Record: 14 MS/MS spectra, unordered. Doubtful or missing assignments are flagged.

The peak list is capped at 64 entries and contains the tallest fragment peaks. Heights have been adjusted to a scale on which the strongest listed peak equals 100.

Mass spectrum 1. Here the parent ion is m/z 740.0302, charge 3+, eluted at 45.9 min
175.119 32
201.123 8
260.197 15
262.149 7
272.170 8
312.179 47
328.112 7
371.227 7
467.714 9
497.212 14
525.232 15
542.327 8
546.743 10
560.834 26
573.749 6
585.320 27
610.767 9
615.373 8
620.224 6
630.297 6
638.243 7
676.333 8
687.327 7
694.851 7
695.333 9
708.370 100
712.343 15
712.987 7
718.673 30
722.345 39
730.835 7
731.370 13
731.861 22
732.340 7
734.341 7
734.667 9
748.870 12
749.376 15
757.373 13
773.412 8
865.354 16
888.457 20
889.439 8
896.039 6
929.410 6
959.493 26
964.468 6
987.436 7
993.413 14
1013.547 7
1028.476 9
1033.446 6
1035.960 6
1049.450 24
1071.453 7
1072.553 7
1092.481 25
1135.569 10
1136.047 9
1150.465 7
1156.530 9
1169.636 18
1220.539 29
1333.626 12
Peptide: HEKPTD[Methyl]PDDPLADQNIKDR [long shot] or HEK[Methyl]PTDPDDPLADQNIKDR [long shot] or HE[Methyl]KPTDPDDPLADQNIKDR [long shot]
Assignments for the first candidate: y1 175.12; internal PDD 328.11; b8++ 467.71; b9++ 525.23; b10++ 573.75; y10++ 585.32; b11++ 630.30; b6 722.35; prec-NH3+++ 734.34; y13++ 748.87; y13++ 13C 749.38; y6 773.41; y7 888.46; y8 959.49; b9 1049.45; y10 1169.64

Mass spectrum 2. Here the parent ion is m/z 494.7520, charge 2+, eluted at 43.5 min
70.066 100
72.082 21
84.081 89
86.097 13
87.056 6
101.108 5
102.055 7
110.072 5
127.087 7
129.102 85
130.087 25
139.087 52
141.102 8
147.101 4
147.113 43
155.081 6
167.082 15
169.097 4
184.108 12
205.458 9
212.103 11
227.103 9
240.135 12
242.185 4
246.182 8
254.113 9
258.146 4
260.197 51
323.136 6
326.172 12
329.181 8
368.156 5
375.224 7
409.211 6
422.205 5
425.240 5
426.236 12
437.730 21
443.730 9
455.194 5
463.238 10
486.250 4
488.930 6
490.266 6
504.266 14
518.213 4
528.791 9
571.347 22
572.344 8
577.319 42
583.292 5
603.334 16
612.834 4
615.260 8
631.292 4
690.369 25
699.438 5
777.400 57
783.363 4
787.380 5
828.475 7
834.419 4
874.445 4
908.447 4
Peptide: [Carbamidomethyl]-GPSSVEDIK [very likely]
Modified residues: carbamidomethylation on the N-terminus
Assignments: imm. P 70.07; imm. V 72.08; imm. K-NH3 84.08; imm. L/I 86.10; a1 87.06; imm. K 101.11; imm. E 102.06; y1-H2O 129.10; y1-NH3 130.09; y1 147.11; a2 184.11; b2 212.10; y2-H2O 242.19; y2 260.20; b4-H2O 368.16; y3 375.22; y8++ 437.73; y4 504.27; y5 603.33; internal PSSVED 615.26; y6 690.37; y7 777.40; y8 874.45

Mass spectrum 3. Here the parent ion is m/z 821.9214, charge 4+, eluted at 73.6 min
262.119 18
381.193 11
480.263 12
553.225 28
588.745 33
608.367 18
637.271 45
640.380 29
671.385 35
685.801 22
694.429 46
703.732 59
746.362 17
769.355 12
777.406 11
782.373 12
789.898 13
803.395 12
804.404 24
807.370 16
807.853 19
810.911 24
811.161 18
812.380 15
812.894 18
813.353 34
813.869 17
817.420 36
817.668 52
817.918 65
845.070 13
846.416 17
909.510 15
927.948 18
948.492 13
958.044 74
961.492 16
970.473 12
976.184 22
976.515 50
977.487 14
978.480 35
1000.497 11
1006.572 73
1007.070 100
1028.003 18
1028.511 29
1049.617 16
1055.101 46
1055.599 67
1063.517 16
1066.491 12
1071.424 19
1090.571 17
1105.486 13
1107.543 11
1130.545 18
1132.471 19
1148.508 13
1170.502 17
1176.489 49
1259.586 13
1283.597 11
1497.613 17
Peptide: ESAAPAAAPTAEAPPPSVVTRPEPQALPSPAIR, carrying a calcium ion in place of two protons (+37.947 Da) at an undetermined site [toss-up]
Assignments: y6 640.38; y19+++ 671.39; y20+++ 703.73; prec-H2O++++ 817.42; prec-NH3++++ 817.67; prec-NH3++++ 13C 817.92; y17++ 909.51; y18++ 958.04; y29+++ 976.18; y29+++ 13C 976.52; y19++ 1006.57; y19++ 13C 1007.07; y10 1049.62; y20++ 1055.10; y20++ 13C 1055.60; b13 1176.49

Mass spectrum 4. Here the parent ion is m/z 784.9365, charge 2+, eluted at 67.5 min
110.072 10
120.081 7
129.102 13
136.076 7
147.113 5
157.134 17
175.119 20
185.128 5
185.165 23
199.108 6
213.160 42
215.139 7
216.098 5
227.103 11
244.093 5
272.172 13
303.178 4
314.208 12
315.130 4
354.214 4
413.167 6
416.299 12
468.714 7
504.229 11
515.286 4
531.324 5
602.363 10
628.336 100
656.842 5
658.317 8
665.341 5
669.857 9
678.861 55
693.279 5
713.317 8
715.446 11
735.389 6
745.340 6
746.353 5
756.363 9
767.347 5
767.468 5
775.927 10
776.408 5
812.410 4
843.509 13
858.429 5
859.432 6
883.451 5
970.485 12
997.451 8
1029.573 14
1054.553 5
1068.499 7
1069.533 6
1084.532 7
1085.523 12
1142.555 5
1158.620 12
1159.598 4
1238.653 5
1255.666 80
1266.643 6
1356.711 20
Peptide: VLTPEE[Carbamidomethyl]QLADKLR [likely]
Assignments: internal LA-CO 157.13; y1 175.12; internal LA 185.13; a2 185.17; internal TP 199.11; b2 213.16; internal LT 215.14; internal PE 227.10; b3 314.21; internal E[Carbamidomethyl]Q 315.13; internal PEE[Carbamidomethyl] 413.17; y3 416.30; y8++ 515.29; y4 531.32; y5 602.36; y10++ 628.34; y11-H2O++ 669.86; y11++ 678.86; y6 715.45; prec-H2O++ 775.93; y7 843.51; y8 1029.57; y9 1158.62; y10 1255.67; y11 1356.71

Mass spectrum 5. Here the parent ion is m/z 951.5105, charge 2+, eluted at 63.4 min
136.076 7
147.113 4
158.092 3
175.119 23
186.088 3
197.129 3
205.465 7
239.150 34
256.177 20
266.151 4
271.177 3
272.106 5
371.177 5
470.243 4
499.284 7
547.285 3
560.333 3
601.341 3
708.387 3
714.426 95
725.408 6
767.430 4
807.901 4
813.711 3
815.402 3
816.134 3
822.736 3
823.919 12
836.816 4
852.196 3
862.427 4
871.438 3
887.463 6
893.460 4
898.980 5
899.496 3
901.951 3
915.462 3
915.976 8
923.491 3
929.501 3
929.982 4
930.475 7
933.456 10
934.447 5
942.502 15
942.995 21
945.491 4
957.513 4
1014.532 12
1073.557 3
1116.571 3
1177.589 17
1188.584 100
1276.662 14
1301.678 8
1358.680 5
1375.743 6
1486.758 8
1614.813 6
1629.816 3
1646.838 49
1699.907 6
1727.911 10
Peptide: VRPC[Propionamide]VVYGGADIGQQIR [likely]
Assignments: imm. Y 136.08; y1-NH3 158.09; y1 175.12; internal GQ 186.09; b2-NH3 239.15; b2 256.18; y2-NH3 271.18; internal PC[Propionamide] 272.11; internal PC[Propionamide]V 371.18; internal PC[Propionamide]VV 470.24; y5 601.34; b6-NH3 708.39; y6 714.43; b6 725.41; b15++ 807.90; y15-NH3++ 815.40; y15++ 823.92; b7-NH3 871.44; y16-NH3++ 893.46; prec-H2O++ 942.50; prec-NH3++ 943.00; b8 945.49; y9 957.51; y10 1014.53; b10 1073.56; y11 1177.59; b11 1188.58; y12 1276.66; b12 1301.68; b13 1358.68; y13 1375.74; b14 1486.76; b15 1614.81; y15-NH3 1629.82; y15 1646.84; b16 1727.91

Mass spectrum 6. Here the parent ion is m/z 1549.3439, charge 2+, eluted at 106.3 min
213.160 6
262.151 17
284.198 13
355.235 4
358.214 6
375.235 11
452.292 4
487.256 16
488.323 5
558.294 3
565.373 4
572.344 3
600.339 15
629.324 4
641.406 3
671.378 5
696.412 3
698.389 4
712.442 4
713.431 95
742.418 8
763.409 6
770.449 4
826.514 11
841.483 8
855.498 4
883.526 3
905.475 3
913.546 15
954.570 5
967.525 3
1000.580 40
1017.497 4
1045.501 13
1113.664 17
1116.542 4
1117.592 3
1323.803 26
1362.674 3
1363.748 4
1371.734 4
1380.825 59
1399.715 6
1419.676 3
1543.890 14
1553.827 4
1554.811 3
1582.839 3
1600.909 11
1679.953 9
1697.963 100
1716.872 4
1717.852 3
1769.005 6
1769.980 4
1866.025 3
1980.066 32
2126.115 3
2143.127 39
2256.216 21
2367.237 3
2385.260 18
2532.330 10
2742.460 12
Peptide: LVAAPLFELYDN[Ammonia-loss]APGYGPIISSLPQLLSR [likely]
Assignments: b2 213.16; y2 262.15; b3 284.20; b4 355.24; y3-NH3 358.21; y3 375.24; b5 452.29; internal PLFE 487.26; y4 488.32; b6 565.37; internal PLFEL 600.34; y6-NH3 696.41; b7 712.44; y6 713.43; internal PLFELY 763.41; y7 826.51; b8 841.48; y8 913.55; b9 954.57; y9 1000.58; y10 1113.66; y12 1323.80; y13 1380.83; y14 1543.89; y15 1600.91; y16-H2O 1679.95; y16 1697.96; b16 1717.85; y17 1769.01; y18 1866.03; y20-H2O 2126.12; b23-H2O 2367.24; b23 2385.26

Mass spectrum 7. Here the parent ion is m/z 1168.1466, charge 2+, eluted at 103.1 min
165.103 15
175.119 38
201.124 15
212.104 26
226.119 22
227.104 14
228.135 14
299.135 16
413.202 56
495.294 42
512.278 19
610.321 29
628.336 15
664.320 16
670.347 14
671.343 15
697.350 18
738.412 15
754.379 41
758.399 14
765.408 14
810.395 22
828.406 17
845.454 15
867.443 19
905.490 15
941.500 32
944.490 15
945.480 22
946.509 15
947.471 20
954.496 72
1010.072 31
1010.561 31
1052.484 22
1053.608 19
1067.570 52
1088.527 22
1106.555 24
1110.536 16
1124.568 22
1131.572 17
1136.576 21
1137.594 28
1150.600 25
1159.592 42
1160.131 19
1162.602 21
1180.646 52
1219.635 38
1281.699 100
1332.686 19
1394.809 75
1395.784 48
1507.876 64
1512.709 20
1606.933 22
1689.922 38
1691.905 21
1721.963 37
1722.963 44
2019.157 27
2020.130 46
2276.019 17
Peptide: ASASPSLDVLITLLSLGSN[Deamidated]GYKK [near certain]
Modified residues: deamidation on N19
Assignments: internal SL 201.12; b3-H2O 212.10; b4-H2O 299.14; internal PSLD 413.20; y4 495.29; y5 610.32; y6 697.35; y7 754.38; b9-H2O 810.40; b9 828.41; y8 867.44; b10 941.50; y9 954.50; y19++ 1010.07; y20++ 1053.61; y10 1067.57; b12-H2O 1137.59; y11 1180.65; y12 1281.70; y13 1394.81; y14 1507.88; y15 1606.93; y16 1721.96; y16 13C 1722.96; y19 2019.16

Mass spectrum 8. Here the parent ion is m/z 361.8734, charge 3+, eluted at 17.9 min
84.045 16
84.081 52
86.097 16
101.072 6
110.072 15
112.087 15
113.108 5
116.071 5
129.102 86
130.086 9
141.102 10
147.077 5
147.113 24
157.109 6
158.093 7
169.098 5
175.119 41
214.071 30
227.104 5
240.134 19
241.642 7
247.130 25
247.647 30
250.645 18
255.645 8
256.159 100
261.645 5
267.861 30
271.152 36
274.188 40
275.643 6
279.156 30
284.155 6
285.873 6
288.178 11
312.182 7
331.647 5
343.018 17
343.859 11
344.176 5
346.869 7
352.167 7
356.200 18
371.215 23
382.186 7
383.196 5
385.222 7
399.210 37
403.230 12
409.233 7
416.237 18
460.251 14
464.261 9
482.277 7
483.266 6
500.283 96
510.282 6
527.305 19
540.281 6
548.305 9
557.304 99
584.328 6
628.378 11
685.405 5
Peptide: RNQKPE[Carbamidomethyl]VR [toss-up] or RNQK[Carbamidomethyl]PEVR [long shot]
Assignments for the first candidate: imm. Q-NH3 84.05; imm. K-NH3 84.08; imm. Q 101.07; imm. R-NH3 112.09; y1-H2O 157.11; y1-NH3 158.09; y1 175.12; b4-NH3++ 255.65; b2 271.15; y2 274.19; y4++ 279.16; prec-NH3+++ 356.20; a3 371.22; b3-NH3 382.19; internal PE[Carbamidomethyl]V 383.20; b3 399.21; y3 460.25; b4-NH3 510.28; b4 527.31; y4-NH3 540.28; y4 557.30; y5 685.41

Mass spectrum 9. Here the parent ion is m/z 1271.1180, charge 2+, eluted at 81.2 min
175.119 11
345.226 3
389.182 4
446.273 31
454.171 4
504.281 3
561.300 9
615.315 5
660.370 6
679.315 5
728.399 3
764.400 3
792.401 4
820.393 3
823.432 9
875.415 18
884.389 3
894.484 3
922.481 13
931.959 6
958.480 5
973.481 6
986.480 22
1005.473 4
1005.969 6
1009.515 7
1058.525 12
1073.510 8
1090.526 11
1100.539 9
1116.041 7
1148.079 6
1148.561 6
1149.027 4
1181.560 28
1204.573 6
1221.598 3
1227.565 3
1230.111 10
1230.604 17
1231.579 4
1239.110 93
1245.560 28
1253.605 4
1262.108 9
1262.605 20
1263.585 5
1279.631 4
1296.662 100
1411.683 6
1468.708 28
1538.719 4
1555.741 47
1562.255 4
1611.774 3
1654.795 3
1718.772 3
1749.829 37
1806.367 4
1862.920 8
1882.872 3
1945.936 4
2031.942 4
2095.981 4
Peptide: FVDGLM[Oxidation]IH[Carbamidomethyl]SGDPVNYYVDTAVR [likely]
Assignments: y1 175.12; y3 345.23; y4 446.27; internal H[Carbamidomethyl]SGD 454.17; y5 561.30; b6-CH4SO 615.32; y6 660.37; b6 679.32; b7-CH4SO 728.40; a7 764.40; b7 792.40; y7 823.43; y15++ 875.42; b8-CH4SO 922.48; y16++ 931.96; a8 958.48; y17-CH4SO++ 973.48; b8 986.48; y17++ 1005.47; y17++ 13C 1005.97; b9-CH4SO 1009.52; y19-CH4SO++ 1058.53; b9 1073.51; y19++ 1090.53; y9 1100.54; b11-CH4SO 1181.56; prec-CH4SO++ 1239.11; b11 1245.56; prec-H2O++ 1262.11; prec-NH3++ 1262.61; y11-NH3 1279.63; y11 1296.66; y12 1411.68; y13 1468.71; b15-CH4SO 1654.80; b15 1718.77; y15 1749.83; y16 1862.92; y17-CH4SO 1945.94; b18-CH4SO 2031.94

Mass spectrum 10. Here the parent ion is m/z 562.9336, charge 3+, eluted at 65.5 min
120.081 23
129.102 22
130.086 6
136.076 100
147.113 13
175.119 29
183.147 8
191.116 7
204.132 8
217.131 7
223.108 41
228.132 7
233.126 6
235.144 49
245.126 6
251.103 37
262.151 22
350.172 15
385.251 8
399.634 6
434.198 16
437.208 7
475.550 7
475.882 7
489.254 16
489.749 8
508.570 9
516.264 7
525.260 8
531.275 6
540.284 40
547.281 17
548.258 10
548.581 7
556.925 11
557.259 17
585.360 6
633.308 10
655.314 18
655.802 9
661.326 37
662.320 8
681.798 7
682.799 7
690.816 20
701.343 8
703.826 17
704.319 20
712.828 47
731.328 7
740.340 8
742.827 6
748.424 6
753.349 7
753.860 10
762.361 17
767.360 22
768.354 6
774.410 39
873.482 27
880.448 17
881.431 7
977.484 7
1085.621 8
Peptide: YVDSEGHLYTVPIR with a calcium ion in place of two protons (+37.947 Da) (unlocalised) [toss-up]
Assignments: imm. Y 136.08; y1 175.12; a2 235.14; b2-H2O 245.13; a3 350.17; y3 385.25; y11+++ 437.21; y12+++ 475.55; y12+++ 13C 475.88; prec-H2O+++ 556.93; prec-NH3+++ 557.26; y11++ 655.31; y12-H2O++ 703.83; y12-NH3++ 704.32; y12++ 712.83; y13-H2O++ 753.35; y13++ 762.36

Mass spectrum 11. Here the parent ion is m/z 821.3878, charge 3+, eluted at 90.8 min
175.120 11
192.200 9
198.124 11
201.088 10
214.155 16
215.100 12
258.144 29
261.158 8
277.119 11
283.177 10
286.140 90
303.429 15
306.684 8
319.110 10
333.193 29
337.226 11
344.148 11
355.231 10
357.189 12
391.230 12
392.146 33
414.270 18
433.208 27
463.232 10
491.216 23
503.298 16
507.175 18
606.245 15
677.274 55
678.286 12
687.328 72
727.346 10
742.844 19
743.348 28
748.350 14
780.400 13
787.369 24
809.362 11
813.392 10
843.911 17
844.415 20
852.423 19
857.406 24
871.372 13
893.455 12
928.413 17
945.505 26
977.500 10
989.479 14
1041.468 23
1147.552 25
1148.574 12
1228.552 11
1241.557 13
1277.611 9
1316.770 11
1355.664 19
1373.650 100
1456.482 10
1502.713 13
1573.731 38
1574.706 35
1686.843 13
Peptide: [Carbamidomethyl]-IDFEDVIAEPEGTHSFDGIWK [toss-up] or ID[Carbamidomethyl]FEDVIAEPEGTHSFDGIWK [long shot]
Assignments for the first candidate: internal AE 201.09; a2 258.14; internal FE 277.12; b2 286.14; y2 333.19; internal EDV 344.15; internal DFE 392.15; b3 433.21; internal FEDV 491.22; y4 503.30; internal DFED 507.18; b5 677.27; y12++ 687.33; y13-H2O++ 742.84; y13-H2O++ 13C 743.35; y14++ 787.37; y15++ 843.91; y15++ 13C 844.42; y7 852.42; y16++ 893.46; y8 989.48; y10 1147.55; y12 1373.65; y14 1573.73

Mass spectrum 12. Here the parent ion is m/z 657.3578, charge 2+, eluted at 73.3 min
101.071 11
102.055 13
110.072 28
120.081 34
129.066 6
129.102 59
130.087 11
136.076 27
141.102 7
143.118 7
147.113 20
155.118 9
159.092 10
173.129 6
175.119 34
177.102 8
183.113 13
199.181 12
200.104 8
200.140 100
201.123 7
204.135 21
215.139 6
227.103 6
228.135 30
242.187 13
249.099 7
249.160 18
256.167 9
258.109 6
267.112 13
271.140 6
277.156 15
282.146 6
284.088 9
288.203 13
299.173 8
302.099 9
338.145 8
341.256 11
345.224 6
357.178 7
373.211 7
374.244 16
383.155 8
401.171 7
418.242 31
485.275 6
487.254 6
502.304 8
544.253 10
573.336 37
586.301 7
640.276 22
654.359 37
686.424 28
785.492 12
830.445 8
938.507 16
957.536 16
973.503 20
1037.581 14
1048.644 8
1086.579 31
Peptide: NIED[Carbamidomethyl]VIAQGIGK [very likely]
Modified residues: carbamidomethylation on D4
Assignments: imm. Q 101.07; imm. E 102.06; y1-H2O 129.10; y1-NH3 130.09; y1 147.11; a2 200.14; y2 204.14; b2 228.14; internal QGI 299.17; b3 357.18; y4 374.24; y5-NH3 485.28; y5 502.30; y6 573.34; y7 686.42; y8 785.49; y9 957.54; y10 1086.58

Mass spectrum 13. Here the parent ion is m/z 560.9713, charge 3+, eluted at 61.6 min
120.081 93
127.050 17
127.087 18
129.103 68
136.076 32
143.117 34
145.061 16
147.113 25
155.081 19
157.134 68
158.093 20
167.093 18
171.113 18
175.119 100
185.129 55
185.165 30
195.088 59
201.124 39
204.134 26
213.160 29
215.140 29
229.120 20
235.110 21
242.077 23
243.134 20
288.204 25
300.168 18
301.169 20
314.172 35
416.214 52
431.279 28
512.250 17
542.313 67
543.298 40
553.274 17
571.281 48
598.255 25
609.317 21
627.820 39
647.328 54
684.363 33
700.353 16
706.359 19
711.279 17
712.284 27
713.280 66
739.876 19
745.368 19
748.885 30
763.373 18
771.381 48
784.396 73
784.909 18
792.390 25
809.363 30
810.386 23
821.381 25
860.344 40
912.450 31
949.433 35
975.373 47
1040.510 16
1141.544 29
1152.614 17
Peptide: LAELLTQQHGLQC[Propionamide]R [likely]
Assignments: a2 157.13; y1-NH3 158.09; y1 175.12; b2 185.13; b3 314.17; y8-NH3++ 512.25; y9++ 571.28; y10++ 627.82; y5 647.33; y11++ 684.36; y12-H2O++ 739.88; b13-NH3++ 745.37; y12++ 748.89; y6 784.40; y7 912.45; y8 1040.51; y9 1141.54

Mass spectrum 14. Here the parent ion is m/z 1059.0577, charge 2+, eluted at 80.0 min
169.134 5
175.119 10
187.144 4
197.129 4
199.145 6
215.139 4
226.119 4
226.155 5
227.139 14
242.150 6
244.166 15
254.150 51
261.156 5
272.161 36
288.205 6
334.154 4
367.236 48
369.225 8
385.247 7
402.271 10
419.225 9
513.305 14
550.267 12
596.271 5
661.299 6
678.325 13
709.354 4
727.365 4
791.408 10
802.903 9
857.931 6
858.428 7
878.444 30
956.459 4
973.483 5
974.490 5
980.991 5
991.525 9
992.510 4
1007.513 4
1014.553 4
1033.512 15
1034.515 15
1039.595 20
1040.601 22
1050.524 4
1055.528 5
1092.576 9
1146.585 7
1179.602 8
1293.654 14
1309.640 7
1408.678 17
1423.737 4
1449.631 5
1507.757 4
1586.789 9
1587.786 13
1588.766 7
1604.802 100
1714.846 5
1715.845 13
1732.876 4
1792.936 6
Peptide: [Carbamidomethyl]-LTLQPVDNSTISLQMGTNK [likely]
Assignments: internal PV-CO 169.13; internal TL-CO 187.14; internal PV 197.13; internal TL 215.14; internal QP 226.12; internal LQ 242.15; a2 244.17; b2-H2O 254.15; y2 261.16; b2 272.16; b3-H2O 367.24; b3 385.25; y4 419.23; b4 513.31; y5 550.27; y6-NH3 661.30; y6 678.33; y7 791.41; y15++ 802.90; y16-H2O++ 857.93; y16-NH3++ 858.43; y8 878.44; y9-NH3 974.49; y9 991.53; b9-H2O 1007.51; y10 1092.58; y11 1179.60; y12 1293.65; y13 1408.68; y14 1507.76; y15-H2O 1586.79; y15-NH3 1587.79; y15 1604.80; y16-H2O 1714.85; y16-NH3 1715.85; y16 1732.88

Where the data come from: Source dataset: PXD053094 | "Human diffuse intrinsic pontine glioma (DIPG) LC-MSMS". The sample material stems from Homo sapiens. The study examines how H3.3K27M oncohistones drive CREB5/ID1 expression to sustain stem-like states in diffuse intrinsic pontine glioma cells, and how CREB5 cooperates with BRG1. Flag-tag immunoprecipitation coupled with mass spectrometry was used to identify interaction partners of a Flag-tagged bait, compared with an empty-vector control. Conditions of this sample: material: anti-Flag immunoprecipitate from whole-cell lysate; extract: Flag affinity pull-down, SDS-PAGE gel bands. The enzyme used for digestion was trypsin. Acquisition details: instrument Q Exactive HF, fragmentation HCD.